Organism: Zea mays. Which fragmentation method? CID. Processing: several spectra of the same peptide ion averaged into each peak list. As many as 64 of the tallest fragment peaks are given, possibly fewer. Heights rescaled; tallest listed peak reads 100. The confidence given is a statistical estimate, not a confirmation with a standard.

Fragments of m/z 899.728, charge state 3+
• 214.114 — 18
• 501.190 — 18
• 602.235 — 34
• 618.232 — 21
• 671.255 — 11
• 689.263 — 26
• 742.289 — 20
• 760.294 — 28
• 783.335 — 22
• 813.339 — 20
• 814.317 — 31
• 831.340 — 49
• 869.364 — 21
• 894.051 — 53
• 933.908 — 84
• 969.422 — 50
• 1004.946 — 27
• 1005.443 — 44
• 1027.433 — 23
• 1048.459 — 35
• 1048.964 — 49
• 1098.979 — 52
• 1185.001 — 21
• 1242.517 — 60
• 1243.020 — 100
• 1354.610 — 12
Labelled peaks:
869.364: y7
1027.433: y9
1354.610: y12
933.908: y17++
969.422: y18++
1004.946: y19++
1048.459: y20++
1098.979: y21++
1185.001: y23++
1242.517: y24++
214.114: b2
501.190: b5
602.235: b6
689.263: b7
760.294: b8
831.340: b9
671.255: b7-H2O
742.289: b8-H2O
813.339: b9-H2O
814.317: b9-NH3
894.051: precursor-NH3+++
1005.443: y19++ iso1
1048.964: y20++ iso1
1243.020: y24++ iso1
Call: NVDGDTSAAPGDGWVLDSASGYYHDK
Posterior probability: 0.90
Modifications: none; Chemical formula: C116H165N31O44; Matched intensity: 95%